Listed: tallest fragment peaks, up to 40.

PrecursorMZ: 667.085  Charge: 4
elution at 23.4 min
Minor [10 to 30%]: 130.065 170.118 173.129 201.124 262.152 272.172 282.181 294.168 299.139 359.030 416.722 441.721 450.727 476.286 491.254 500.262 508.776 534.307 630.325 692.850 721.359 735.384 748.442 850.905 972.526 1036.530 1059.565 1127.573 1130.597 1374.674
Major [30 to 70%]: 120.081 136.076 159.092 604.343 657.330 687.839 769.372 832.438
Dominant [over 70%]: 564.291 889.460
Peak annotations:
m/z 120.081: immonium F
m/z 159.092: immonium W
m/z 262.152: y2
m/z 294.168: b2
m/z 416.722: y6(2+)
m/z 441.721: b8-18(2+)
m/z 450.727: b8(2+)
m/z 476.286: y3
m/z 491.254: b9-18(2+)
m/z 500.262: b9(2+)
m/z 564.291: b10(2+)
m/z 604.343: y4
m/z 657.330: b5
m/z 692.850: b12(2+)
m/z 721.359: b13(2+)
m/z 735.384: y5
m/z 832.438: y6
m/z 889.460: y7
m/z 1036.530: y8
m/z 1127.573: b10
Proposed peptide: HRPHEVGSVQWAGSTFGPMQK(+86.04)SR
Reliability: 0.90
Elemental formula: C116H177N37O34S
Calculated monoisotopic mass: 2664.2979 Da
Explained intensity: 59%
Bonds covered: 14 of 22
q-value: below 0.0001
From protein: Beta-adducin (Add2, Q9QYB8)
Position in protein: 337-359
Order not fixed by the main ion series: H1-R2, P3-E5, V6-S8, W11-A12, S14-T15, S22-R23

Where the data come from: The specimen is from Mus musculus. The digest was prepared with trypsin. The instrument was Q Exactive Plus, and the fragmentation method was HCD.